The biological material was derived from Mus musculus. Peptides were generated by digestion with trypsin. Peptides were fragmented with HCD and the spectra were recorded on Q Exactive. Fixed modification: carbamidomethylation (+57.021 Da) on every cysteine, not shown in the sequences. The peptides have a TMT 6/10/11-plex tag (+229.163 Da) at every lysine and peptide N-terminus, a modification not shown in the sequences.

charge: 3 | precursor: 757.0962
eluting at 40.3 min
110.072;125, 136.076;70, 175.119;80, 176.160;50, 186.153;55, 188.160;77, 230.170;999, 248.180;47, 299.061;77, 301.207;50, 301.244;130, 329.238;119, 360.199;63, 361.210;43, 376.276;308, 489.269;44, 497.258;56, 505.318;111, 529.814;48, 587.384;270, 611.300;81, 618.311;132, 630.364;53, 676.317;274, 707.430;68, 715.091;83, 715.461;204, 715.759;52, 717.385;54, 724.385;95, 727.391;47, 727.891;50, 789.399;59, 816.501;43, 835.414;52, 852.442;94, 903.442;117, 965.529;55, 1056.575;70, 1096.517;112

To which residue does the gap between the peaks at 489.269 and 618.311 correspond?
Gap of 129.042 observed, consistent with residue mass 129.043 for glutamate (E).

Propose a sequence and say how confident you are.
{"VCEVTYDKTPLEK": "very strong"}

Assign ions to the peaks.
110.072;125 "n/a", 136.076;70 "Imm-Y", 175.119;80 "n/a", 176.160;50 "n/a", 186.153;55 "n/a", 188.160;77 "n/a", 230.170;999 "cleaved tag", 248.180;47 "n/a", 299.061;77 "n/a", 301.207;50 "n/a", 301.244;130 "a1", 329.238;119 "b1", 360.199;63 "n/a", 361.210;43 "n/a", 376.276;308 "y1", 489.269;44 "b2", 497.258;56 "n/a", 505.318;111 "y2", 529.814;48 "n/a", 587.384;270 "y6++", 611.300;81 "n/a", 618.311;132 "b3", 630.364;53 "n/a", 676.317;274 "n/a", 707.430;68 "n/a", 715.091;83 "n/a", 715.461;204 "y4", 715.759;52 "n/a", 717.385;54 "b4", 724.385;95 "n/a", 727.391;47 "b8++", 727.891;50 "b8++ M+1", 789.399;59 "n/a", 816.501;43 "y5", 835.414;52 "n/a", 852.442;94 "n/a", 903.442;117 "n/a", 965.529;55 "n/a", 1056.575;70 "n/a", 1096.517;112 "b7"

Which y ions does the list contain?
y1, y2, y4, y5 and y6.